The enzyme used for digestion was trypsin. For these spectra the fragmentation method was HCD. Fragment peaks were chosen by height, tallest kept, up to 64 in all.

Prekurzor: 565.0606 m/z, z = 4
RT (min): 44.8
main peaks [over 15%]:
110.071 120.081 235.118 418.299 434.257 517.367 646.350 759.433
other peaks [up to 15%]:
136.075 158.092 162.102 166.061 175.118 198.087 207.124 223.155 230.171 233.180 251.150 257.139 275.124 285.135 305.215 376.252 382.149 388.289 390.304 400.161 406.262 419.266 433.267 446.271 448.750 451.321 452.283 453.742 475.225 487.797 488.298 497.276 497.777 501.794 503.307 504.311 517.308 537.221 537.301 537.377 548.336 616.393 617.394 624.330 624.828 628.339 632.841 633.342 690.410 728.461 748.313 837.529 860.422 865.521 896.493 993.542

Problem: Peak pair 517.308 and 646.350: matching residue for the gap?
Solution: Spacing 129.042 -> glutamate (E), residue mass 129.043.

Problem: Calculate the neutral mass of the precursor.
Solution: M = (m/z − 1.00728) × 4 = 2256.213 Da.

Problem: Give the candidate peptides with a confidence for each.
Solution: (+304.21)-LVPNHHFDPHLEASALR
Posterior probability: 0.99

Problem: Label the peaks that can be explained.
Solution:
110.071,immonium H
120.081,immonium F
158.092,y1-NH3
175.118,y1
207.124,int(PH-CO)
223.155,int(HL-CO)
235.118,int(PH)
251.150,int(HL)
257.139,int(HF-CO)
275.124,int(HH)
285.135,int(HF)
305.215,tag ion
390.304,a1
400.161,int(HFD)
418.299,b1
433.267,b5^2
446.271,y4
448.750,y8^2
497.276,y9^2
497.777,y9^2+i
501.794,b6^2
517.308,y5
517.367,b2
537.221,int(HHFD)
624.330,b8-NH3^2
624.828,b8-NH3^2+i
628.339,y6-H2O
632.841,b8^2
633.342,b8^2+i
646.350,y6
728.461,b4
748.313,int(PNHHFD)
759.433,y7
837.529,a5
865.521,b5
896.493,y8
993.542,y9

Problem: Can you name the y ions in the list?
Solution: y1, y4, y5, y6, y7, y8 and y9.

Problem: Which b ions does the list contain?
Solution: b1, b2, b4, b5, b6 and b8.

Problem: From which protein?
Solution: Neurobeachin-like protein 2 (NBEAL2, Q6ZNJ1), residues 1842 to 1858.

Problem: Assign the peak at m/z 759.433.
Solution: The peak at m/z 759.433 is assigned to y7, which represents the last 7 residues (LEASALR), charge 1+.